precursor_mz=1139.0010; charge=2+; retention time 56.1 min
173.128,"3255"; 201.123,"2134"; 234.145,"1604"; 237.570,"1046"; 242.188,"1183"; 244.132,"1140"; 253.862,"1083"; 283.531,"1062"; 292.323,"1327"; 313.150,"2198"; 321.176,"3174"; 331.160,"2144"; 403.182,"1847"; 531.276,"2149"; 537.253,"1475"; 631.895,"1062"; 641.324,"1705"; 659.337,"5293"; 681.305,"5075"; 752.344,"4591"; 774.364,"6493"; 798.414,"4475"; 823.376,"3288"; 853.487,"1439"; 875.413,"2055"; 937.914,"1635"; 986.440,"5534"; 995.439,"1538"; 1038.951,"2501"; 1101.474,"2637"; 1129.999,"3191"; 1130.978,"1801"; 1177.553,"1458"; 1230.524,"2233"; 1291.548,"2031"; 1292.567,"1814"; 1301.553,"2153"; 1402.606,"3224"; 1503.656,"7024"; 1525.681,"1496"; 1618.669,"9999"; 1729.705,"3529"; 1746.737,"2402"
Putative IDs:
  SISDKQN[+0.9840]TTAEDYAAGSSESSK - 99%
Modified residues: deamidation on N7
Calculated monoisotopic mass: 2275.9928 Da
Mass error: -2.4 ppm
Bond coverage: 17 of 21
Order taken from the database: S1-I2, G16-S17, S18-E19, S21-K22
Matched peaks:
  1618.669 y16
  1503.656 y15
  774.364 b7
  986.440 y10
  659.337 b6
  681.305 y7
  752.344 y8
  1729.705 y17-NH3
  823.376 y9
  173.128 a2
  1402.606 y14
  1129.999 precursor-H2O^2+
  321.176 y3
  1101.474 y11
  1038.951 y20^2+
  1746.737 y17
  1230.524 y12
  313.150 int SDK-H2O
  1301.553 y13
  531.276 b5
  331.160 int SDK
  201.123 b2
  875.413 b8
  1291.548 b12
  403.182 b4
  641.324 b6-H2O
  937.914 y18^2+
  234.145 y2
  995.439 y19^2+
  1525.681 b14
  537.253 y5
  244.132 int DK

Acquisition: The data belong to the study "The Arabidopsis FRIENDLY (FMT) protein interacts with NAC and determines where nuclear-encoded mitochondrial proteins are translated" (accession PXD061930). The sample analysed here came from Arabidopsis thaliana. Cleavage enzyme: trypsin. The experiment used Q Exactive Plus as its mass spectrometer.